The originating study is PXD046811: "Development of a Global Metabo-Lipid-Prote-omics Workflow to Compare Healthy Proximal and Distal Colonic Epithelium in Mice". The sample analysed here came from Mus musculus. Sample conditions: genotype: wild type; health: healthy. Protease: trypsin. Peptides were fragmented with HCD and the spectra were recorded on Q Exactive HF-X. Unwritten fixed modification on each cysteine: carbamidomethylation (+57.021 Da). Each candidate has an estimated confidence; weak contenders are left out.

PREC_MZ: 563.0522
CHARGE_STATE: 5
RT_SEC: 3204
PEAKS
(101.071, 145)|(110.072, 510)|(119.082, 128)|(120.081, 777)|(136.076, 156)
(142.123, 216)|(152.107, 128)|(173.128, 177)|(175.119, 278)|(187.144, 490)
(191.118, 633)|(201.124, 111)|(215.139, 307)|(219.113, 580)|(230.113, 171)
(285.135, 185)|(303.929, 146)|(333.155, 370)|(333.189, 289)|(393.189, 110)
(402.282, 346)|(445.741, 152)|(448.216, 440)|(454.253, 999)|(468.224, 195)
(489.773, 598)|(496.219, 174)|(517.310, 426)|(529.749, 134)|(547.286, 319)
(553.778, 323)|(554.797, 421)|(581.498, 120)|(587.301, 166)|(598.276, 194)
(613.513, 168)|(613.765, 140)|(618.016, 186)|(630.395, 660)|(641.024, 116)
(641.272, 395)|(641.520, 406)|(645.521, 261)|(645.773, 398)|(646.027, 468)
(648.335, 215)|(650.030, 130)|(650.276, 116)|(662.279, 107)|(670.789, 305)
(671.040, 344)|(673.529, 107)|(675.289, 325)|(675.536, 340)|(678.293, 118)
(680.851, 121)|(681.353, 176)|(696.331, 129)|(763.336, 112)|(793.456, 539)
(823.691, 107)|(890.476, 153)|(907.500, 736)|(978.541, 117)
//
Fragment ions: y(1) +R at 175.12; y(3) +GT at 333.19; y(4) +D at 448.22; y(5) +V at 547.29; y(6) +T at 648.34; y(10)++ at 529.75; y(11)++ +H at 598.28; y(21)+++ at 823.69; b(2) +LT at 215.14; a(2) at 187.14; imm Q at 101.07; imm H at 110.07; imm F at 120.08
Proposed sequence: LTQFHFHW(diox)GNSNDHGSEHTVDGTR - 0.35
Precursor neutral mass: 2810.225 Da